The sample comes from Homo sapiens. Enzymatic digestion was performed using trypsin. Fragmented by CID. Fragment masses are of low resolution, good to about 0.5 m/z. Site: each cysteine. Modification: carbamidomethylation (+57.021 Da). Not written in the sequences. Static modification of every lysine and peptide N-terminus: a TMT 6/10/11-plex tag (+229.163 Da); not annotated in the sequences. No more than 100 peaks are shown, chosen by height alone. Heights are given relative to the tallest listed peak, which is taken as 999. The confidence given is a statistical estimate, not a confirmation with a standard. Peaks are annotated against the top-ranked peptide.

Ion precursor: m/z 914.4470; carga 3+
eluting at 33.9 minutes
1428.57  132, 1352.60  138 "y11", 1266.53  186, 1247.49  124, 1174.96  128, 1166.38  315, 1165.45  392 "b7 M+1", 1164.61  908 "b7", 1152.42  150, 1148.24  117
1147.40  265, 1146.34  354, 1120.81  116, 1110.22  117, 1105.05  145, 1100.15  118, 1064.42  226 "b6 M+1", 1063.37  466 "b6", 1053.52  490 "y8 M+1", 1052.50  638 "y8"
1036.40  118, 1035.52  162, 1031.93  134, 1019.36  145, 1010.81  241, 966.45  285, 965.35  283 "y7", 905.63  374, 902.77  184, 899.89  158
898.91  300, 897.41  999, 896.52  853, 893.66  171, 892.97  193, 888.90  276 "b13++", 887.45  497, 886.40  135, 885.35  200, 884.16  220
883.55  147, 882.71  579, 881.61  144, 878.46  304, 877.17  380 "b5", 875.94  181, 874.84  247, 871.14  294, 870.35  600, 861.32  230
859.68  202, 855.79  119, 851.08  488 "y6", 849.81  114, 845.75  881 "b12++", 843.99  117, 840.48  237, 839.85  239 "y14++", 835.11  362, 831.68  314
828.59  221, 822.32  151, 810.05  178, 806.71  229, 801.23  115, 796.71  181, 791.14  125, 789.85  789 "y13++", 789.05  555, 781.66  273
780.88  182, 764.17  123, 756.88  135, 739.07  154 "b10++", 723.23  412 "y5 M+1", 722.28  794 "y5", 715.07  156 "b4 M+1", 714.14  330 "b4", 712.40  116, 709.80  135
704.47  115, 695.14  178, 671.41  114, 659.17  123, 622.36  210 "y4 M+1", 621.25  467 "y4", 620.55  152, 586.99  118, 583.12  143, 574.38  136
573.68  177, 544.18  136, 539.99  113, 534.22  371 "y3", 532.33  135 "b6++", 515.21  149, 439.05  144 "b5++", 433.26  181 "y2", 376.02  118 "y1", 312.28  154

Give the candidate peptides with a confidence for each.
1. MSEHYWTPQSNVSNETSTGK (0.99)

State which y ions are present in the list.
y1, y2, y3, y4, y5, y6, y7, y8, y11, y13 and y14.

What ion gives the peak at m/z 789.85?
The identity of the m/z 789.85 peak is y13++: the last 13 residues (PQSNVSNETSTGK), charge 2+.

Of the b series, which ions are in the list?
b4, b5, b6, b7, b10, b12 and b13.